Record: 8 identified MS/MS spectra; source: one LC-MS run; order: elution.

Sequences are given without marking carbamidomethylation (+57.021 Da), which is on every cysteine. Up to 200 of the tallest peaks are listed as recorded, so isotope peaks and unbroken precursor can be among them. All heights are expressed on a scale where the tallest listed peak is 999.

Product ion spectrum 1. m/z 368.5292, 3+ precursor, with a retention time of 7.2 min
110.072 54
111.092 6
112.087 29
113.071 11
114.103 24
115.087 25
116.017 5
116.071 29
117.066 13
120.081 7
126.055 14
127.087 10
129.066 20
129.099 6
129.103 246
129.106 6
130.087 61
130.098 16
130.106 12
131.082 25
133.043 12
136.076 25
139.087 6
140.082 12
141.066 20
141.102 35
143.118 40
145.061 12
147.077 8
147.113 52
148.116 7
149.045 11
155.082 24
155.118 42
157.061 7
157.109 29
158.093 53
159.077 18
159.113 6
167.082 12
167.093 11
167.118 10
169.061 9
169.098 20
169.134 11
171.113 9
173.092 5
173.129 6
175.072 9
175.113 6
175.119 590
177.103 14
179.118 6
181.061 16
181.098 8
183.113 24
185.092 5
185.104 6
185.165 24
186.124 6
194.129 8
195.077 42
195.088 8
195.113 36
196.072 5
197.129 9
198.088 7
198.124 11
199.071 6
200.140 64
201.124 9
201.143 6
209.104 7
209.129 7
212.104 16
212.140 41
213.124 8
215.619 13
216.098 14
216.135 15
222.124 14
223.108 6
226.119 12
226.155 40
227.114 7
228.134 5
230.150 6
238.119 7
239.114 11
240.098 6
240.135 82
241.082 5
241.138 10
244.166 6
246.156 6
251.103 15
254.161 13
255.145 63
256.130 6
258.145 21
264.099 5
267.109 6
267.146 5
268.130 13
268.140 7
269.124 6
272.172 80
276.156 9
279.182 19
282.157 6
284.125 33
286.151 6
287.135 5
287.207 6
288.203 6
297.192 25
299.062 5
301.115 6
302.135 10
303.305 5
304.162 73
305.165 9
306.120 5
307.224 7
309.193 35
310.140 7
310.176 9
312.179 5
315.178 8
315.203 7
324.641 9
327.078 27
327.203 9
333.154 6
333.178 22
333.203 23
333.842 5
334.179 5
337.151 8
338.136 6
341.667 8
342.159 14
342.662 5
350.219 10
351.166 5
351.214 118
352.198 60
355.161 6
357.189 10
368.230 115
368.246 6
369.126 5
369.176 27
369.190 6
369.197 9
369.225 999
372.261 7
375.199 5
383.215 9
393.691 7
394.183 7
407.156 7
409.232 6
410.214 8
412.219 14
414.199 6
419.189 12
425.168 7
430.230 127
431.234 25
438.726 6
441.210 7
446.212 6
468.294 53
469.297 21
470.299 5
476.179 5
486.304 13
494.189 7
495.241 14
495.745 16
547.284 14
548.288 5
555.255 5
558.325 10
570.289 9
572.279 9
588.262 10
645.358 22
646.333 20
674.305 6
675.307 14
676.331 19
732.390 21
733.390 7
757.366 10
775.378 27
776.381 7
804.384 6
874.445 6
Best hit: NIGSSSKPGEK
P(correct): 90%
Error: +3.5 ppm; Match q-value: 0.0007; Order not fixed by the main ion series: N1-I2
Interpreted peaks: 147.11 y1, 276.16 y2, 333.18 y3, 167.09 y3^2+, 430.23 y4, 215.62 y4^2+, 558.33 y5, 645.36 y6, 732.39 y7, 410.21 y8^2+, 438.73 y9^2+, 228.13 b2, 129.10 y1-18, 130.09 y1-17, 258.15 y2-18, 412.22 y4-18, 267.15 b3-18, 268.13 b3-17, 355.16 b4-17, 441.21 b5-18, 200.14 a2, 148.12 y1 isotope, 201.14 a2 isotope, 334.18 y3 isotope, 431.23 y4 isotope, 733.39 y7 isotope

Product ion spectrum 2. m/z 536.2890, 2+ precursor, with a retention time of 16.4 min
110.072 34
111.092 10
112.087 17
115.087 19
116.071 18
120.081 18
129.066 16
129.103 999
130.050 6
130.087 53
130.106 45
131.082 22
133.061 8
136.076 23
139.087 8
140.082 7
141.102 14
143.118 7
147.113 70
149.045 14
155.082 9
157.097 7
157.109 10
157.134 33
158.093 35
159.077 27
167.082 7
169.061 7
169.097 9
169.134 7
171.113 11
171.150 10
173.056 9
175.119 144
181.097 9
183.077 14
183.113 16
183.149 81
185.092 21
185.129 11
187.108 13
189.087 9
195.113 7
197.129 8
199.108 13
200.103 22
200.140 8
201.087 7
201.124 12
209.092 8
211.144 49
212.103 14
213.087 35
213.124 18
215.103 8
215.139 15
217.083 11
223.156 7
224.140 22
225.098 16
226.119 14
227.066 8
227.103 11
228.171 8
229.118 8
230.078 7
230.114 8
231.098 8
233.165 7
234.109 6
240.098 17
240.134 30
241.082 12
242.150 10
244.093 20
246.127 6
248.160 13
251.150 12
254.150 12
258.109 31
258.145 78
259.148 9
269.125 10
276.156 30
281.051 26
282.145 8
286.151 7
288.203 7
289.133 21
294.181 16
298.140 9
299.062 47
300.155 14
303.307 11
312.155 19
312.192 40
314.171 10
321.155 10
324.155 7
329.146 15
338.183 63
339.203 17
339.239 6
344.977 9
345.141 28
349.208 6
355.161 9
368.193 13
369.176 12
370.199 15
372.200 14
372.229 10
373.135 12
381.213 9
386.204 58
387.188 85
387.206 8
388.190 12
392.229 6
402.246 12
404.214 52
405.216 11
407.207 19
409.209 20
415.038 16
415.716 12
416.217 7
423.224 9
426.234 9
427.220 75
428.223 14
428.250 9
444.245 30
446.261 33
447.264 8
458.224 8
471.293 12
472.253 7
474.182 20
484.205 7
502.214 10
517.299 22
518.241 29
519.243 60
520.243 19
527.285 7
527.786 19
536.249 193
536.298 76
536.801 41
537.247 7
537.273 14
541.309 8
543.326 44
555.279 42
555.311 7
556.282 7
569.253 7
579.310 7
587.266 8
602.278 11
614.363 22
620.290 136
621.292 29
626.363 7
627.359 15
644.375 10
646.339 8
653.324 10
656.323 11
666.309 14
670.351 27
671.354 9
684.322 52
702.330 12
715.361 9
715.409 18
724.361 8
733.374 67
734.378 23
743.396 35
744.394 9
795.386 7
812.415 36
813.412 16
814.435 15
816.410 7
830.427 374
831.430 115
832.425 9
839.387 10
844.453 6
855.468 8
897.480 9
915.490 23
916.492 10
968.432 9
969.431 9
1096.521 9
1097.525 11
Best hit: SAVAPEAPTTK
P(correct): 90%
Error: +2.5 ppm; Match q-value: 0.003; Order not fixed by the main ion series: S1-A2
Interpreted peaks: 147.11 y1, 248.16 y2, 349.21 y3, 446.26 y4, 517.30 y5, 646.34 y6, 743.40 y7, 372.20 y7^2+, 814.44 y8, 159.08 b2, 258.15 b3, 426.23 b5, 555.28 b6, 129.10 y1-18, 130.09 y1-17, 428.25 y4-18, 240.13 b3-18, 131.08 a2, 527.29 prec-18^2+, 130.11 y1-18 isotope, 259.15 b3 isotope, 447.26 y4 isotope, 556.28 b6 isotope, 744.39 y7 isotope
Looks chimeric with: DGGQTAPASIR (2+, m/z 536.78): 173.06 b2, 175.12 y1, 230.08 b3, 288.20 y2, 543.33 y5, 614.36 y6, 715.41 y7

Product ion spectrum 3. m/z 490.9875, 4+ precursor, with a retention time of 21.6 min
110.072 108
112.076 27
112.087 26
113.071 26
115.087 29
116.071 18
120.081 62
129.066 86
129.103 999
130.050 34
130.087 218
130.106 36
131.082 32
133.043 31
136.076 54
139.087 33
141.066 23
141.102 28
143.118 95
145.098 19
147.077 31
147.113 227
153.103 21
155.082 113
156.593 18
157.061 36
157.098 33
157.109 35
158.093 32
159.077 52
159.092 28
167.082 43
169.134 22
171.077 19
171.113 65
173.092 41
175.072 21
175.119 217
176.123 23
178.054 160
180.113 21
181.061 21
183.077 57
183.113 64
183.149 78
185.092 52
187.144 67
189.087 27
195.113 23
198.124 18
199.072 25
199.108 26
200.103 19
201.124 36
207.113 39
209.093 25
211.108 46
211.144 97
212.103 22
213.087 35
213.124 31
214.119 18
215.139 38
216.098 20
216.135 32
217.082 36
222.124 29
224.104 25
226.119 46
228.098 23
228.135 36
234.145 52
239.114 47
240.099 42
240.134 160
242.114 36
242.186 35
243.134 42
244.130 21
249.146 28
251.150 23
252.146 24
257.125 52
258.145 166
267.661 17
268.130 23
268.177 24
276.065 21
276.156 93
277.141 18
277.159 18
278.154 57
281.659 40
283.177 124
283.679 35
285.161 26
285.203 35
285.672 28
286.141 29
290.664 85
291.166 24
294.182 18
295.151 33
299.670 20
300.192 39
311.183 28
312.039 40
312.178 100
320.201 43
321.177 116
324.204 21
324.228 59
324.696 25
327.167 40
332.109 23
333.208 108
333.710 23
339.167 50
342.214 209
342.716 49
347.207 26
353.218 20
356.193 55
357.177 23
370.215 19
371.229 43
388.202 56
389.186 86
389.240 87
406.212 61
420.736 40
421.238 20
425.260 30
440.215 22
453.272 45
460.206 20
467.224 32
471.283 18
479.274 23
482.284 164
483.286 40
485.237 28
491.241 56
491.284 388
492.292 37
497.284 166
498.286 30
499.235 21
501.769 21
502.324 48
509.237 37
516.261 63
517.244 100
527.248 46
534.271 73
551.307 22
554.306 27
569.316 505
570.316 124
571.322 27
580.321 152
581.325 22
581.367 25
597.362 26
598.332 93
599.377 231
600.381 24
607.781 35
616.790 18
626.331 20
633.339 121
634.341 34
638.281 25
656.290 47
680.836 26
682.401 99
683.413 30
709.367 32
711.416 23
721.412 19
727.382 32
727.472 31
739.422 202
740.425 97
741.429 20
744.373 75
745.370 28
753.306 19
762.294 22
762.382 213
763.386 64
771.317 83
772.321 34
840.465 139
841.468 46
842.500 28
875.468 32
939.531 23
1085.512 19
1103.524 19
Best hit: EAEKSEDSSGTTGLSGLHR
P(correct): 90%
Error: +3.8 ppm; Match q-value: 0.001; Order not fixed by the main ion series: E1-T11
Interpreted peaks: 175.12 y1, 312.18 y2, 156.59 y2^2+, 425.26 y3, 482.28 y4, 569.32 y5, 285.16 y5^2+, 682.40 y6, 739.42 y7, 370.22 y7^2+, 840.47 y8, 420.74 y8^2+, 157.11 y1-18, 158.09 y1-17, 295.15 y2-17, 551.31 y5-18, 276.16 y5-18^2+, 721.41 y7-18, 183.08 b2-18, 440.22 b4-18, 527.25 b5-18, 656.29 b6-18, 771.32 b7-18, 173.09 a2, 240.13 GLS-18 internal, 258.15 GLS internal, 332.11 SED internal, 371.23 LSGL internal, 460.21 KSED internal, 110.07 immonium H, 112.09 immonium R-17, 176.12 y1 isotope, 421.24 y8^2+ isotope, 483.29 y4 isotope, 570.32 y5 isotope, 571.32 y5 2nd isotope, 740.43 y7 isotope, 741.43 y7 2nd isotope, 772.32 b7-18 isotope, 841.47 y8 isotope

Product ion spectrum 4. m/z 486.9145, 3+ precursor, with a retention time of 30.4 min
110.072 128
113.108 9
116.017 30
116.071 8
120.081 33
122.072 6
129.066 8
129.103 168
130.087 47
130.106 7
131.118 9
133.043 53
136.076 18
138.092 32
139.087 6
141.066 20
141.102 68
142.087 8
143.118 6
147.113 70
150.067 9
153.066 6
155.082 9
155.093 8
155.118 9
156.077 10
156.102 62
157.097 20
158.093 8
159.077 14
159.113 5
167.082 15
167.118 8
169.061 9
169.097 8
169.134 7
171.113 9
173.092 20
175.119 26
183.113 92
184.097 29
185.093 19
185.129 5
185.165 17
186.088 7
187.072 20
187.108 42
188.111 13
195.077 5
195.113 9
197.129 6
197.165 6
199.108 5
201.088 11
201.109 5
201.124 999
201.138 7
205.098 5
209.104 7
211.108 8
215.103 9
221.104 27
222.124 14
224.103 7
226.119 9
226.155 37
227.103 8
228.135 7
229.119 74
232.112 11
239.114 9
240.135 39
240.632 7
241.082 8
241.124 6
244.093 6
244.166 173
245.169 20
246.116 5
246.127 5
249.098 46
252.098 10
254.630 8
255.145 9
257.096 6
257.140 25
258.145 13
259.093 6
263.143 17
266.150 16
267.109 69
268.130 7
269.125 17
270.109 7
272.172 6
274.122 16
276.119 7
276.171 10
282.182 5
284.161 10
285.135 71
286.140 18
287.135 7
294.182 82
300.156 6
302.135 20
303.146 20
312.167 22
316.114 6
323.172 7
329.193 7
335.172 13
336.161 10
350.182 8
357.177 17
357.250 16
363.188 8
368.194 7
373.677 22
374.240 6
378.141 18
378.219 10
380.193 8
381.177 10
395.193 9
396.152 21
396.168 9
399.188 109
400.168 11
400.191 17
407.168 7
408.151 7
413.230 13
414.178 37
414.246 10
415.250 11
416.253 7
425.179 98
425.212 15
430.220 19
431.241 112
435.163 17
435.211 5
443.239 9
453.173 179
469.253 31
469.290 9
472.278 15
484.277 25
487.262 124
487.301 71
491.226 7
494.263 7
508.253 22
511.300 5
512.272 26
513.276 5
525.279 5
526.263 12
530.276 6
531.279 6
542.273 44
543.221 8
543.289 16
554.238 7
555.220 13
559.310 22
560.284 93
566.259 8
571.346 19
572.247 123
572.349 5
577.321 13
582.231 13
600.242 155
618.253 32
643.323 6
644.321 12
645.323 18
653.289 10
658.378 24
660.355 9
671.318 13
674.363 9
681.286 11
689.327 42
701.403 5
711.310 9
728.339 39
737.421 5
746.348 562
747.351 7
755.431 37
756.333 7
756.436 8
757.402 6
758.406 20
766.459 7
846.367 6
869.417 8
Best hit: EKQGTCPSVDIPK
P(correct): 90%
Error: +2.2 ppm; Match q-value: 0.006; Order not fixed by the main ion series: E1-C6
Interpreted peaks: 147.11 y1, 244.17 y2, 357.25 y3, 472.28 y4, 571.35 y5, 658.38 y6, 755.43 y7, 378.22 y7^2+, 129.10 y1-18, 130.09 y1-17, 226.16 y2-18, 737.42 y7-18, 240.14 b2-18, 368.19 b3-18, 185.09 b3-17^2+, 425.21 b4-18, 526.26 b5-18, 133.04 immonium C(cam), 130.11 y1-18 isotope, 245.17 y2 isotope, 572.35 y5 isotope, 756.44 y7 isotope
Looks chimeric with: DLGEEHFK (2+, m/z 487.73): 229.12 b2, 286.14 b3, 294.18 y2, 431.24 y3, 560.28 y4, 681.29 b6, 689.33 y5, 746.35 y6

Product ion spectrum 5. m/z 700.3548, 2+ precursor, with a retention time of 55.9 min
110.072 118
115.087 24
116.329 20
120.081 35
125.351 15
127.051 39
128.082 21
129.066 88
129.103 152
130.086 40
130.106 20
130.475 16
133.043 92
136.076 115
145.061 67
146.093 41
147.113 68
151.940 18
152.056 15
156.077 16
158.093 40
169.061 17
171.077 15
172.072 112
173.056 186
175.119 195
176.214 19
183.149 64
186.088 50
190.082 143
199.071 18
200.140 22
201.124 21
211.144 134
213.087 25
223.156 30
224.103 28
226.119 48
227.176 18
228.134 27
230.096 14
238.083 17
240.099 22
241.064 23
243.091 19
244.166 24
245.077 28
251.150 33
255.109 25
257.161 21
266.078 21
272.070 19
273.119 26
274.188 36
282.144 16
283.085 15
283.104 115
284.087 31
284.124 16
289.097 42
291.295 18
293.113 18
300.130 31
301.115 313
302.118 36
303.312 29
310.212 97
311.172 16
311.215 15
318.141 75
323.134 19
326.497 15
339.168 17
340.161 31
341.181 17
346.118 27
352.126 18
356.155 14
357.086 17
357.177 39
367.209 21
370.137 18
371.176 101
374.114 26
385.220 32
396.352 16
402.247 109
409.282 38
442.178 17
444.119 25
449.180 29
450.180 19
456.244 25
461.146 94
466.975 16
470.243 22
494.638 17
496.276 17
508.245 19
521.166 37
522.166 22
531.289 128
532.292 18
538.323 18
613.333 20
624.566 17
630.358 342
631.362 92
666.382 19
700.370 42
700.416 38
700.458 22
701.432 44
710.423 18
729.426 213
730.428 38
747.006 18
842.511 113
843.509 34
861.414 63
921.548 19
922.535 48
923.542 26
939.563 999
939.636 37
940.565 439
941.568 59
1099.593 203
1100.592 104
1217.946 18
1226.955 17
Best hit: DGQCPLVVEQVR
P(correct): 99%
Error: +1.8 ppm; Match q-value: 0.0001; Order not fixed by the main ion series: D1-G2
Interpreted peaks: 175.12 y1, 274.19 y2, 402.25 y3, 531.29 y4, 630.36 y5, 729.43 y6, 842.51 y7, 939.56 y8, 1099.59 y9, 173.06 b2, 301.12 b3, 461.15 b4, 158.09 y1-17, 257.16 y2-17, 385.22 y3-17, 613.33 y5-17, 921.55 y8-18, 922.54 y8-17, 283.10 b3-18, 284.09 b3-17, 444.12 b4-17, 145.06 a2, 273.12 a3, 183.15 PL-28 internal, 186.09 GQ internal, 200.14 QV-28 internal, 211.14 PL internal, 228.13 QV internal, 289.10 QC internal, 310.21 PLV internal, 339.17 VEQ-18 internal, 346.12 GQC internal, 357.18 VEQ internal, 371.18 CPL internal, 409.28 PLVV internal, 456.24 VVEQ internal, 470.24 CPLV internal, 538.32 PLVVE internal, 666.38 PLVVEQ internal, 133.04 immonium C(cam), 302.12 b3 isotope, 311.22 PLV internal isotope, 532.29 y4 isotope, 631.36 y5 isotope, 730.43 y6 isotope, 843.51 y7 isotope, 923.54 y8-17 isotope, 940.57 y8 isotope, 941.57 y8 2nd isotope, 1100.59 y9 isotope

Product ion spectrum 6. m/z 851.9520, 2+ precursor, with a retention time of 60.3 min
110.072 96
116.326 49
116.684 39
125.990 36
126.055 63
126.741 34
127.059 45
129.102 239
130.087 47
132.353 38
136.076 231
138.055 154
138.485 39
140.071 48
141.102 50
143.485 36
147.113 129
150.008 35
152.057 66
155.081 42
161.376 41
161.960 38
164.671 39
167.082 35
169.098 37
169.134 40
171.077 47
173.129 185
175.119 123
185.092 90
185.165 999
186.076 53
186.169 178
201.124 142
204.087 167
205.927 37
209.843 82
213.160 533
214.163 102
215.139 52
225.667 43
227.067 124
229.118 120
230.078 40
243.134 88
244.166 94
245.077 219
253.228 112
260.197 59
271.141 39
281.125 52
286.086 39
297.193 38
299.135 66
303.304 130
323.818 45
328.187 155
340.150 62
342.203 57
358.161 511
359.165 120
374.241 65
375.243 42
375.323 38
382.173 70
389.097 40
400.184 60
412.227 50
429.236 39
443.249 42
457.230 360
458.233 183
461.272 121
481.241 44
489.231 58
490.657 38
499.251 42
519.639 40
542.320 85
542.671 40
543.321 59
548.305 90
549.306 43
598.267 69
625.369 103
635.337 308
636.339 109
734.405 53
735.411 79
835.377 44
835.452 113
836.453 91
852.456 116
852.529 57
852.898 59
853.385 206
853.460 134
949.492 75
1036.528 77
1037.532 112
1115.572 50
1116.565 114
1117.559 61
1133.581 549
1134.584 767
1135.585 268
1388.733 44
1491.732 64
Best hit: VIEDLPSNTVSSSNLK
P(correct): 99%
Error: +6.4 ppm; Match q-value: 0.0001; Order not fixed by the main ion series: V1-I2
Interpreted peaks: 147.11 y1, 260.20 y2, 374.24 y3, 461.27 y4, 548.31 y5, 635.34 y6, 734.41 y7, 835.45 y8, 949.49 y9, 1036.53 y10, 1133.58 y11, 213.16 b2, 342.20 b3, 457.23 b4, 129.10 y1-18, 130.09 y1-17, 1115.57 y11-18, 1116.57 y11-17, 185.17 a2, 429.24 a4, 281.13 PSN-18 internal, 299.14 PSN internal, 340.15 IED-18 internal, 358.16 IED internal, 400.18 PSNT internal, 499.25 PSNTV internal, 186.17 a2 isotope, 214.16 b2 isotope, 359.17 IED internal isotope, 458.23 b4 isotope, 549.31 y5 isotope, 636.34 y6 isotope, 836.45 y8 isotope, 1117.56 y11-17 isotope, 1134.58 y11 isotope, 1135.59 y11 2nd isotope

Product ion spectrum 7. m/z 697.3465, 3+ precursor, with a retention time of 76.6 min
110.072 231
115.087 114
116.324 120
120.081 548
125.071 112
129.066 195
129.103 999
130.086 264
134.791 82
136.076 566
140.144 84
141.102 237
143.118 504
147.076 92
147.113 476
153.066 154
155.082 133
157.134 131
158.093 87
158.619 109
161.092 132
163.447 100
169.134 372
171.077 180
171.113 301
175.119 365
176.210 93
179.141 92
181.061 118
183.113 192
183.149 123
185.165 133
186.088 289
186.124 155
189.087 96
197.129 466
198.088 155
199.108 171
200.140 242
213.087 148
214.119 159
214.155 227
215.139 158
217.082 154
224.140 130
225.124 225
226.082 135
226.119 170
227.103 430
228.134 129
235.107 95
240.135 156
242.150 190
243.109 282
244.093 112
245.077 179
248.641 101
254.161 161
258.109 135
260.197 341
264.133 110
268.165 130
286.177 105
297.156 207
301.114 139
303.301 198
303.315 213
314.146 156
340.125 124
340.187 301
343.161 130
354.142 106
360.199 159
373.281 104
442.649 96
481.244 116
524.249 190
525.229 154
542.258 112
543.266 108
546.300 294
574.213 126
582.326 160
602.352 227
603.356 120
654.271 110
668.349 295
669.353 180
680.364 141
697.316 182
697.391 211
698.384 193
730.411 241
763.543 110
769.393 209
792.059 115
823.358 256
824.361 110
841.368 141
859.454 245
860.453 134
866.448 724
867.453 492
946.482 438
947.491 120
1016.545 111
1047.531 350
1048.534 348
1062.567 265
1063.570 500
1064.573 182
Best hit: QLGQDESTAITSEQNDILK
P(correct): 99%
Error: +0.1 ppm; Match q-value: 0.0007; Order not fixed by the main ion series: Q1-L2, G3-D5, E6-I10, N15-D16
Interpreted peaks: 147.11 y1, 260.20 y2, 373.28 y3, 602.35 y5, 730.41 y6, 859.45 y7, 946.48 y8, 1047.53 y9, 242.15 b2, 542.26 b5, 129.10 y1-18, 130.09 y1-17, 224.14 b2-18, 225.12 b2-17, 524.25 b5-18, 525.23 b5-17, 654.27 b6-17, 841.37 b8-18, 214.16 a2, 268.17 TAI-18 internal, 286.18 TAI internal, 301.11 GQD internal, 343.16 NDI internal, 603.36 y5 isotope, 860.45 y7 isotope, 947.49 y8 isotope, 1048.53 y9 isotope

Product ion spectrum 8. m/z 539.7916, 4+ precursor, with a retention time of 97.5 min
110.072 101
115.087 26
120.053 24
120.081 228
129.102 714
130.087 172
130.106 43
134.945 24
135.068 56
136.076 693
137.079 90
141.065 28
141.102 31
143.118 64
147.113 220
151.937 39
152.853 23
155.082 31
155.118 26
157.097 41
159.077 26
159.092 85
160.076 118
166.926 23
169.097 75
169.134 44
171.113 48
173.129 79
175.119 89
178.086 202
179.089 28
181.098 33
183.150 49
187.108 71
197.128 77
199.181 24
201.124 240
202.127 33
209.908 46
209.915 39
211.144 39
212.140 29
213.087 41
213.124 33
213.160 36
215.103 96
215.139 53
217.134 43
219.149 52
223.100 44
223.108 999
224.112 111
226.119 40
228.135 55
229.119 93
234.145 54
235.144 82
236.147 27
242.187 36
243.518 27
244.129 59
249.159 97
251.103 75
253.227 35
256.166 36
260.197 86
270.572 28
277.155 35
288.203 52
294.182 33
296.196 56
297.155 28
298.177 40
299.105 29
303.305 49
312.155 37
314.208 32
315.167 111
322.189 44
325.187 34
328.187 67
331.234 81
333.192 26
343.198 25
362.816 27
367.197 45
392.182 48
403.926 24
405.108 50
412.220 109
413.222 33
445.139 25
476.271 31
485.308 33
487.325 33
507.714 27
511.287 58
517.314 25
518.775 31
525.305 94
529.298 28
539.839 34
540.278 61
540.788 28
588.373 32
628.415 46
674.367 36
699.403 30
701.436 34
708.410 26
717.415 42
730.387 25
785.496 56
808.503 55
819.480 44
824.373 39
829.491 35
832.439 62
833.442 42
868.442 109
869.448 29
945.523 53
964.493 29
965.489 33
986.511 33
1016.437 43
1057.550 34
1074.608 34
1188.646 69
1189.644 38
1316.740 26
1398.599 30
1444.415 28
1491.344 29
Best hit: SYVDLYVKDKLDETGVALK
P(correct): 90%
Error: -1.8 ppm; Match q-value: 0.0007; Order not fixed by the main ion series: S1-Y2, V3-Y6, D9-K10, G15-V16
Interpreted peaks: 147.11 y1, 260.20 y2, 331.23 y3, 487.33 y5, 588.37 y6, 717.42 y7, 832.44 y8, 945.52 y9, 1188.65 y11, 1316.74 y12, 708.41 y13^2+, 251.10 b2, 129.10 y1-18, 130.09 y1-17, 242.19 y2-18, 314.21 y3-17, 699.40 y7-18, 223.11 a2, 228.14 GVA internal, 328.19 VDL internal, 343.20 VKD internal, 392.18 DLY internal, 485.31 KDKL internal, 136.08 immonium Y, 130.11 y1-18 isotope, 137.08 immonium Y isotope, 224.11 a2 isotope, 833.44 y8 isotope, 1189.64 y11 isotope

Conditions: Origin (species): Mus musculus. Proteomic comparison of isolated lung alveolar type 2 cells from postnatal day 21 mice. Mice carry the surfactant protein C I73T knock-in mutation, with or without AT2-specific Emc3 deletion, and are compared with controls. The aim is to see how Emc3 loss changes the proteome altered by the mutation. Sample details: strain: C57BL/6J; material: isolated lung alveolar type 2 cells; genotype: wild type (WT/CreERT). The protease here was trypsin. The spectra come from Q Exactive HF, and fragmentation was by HCD.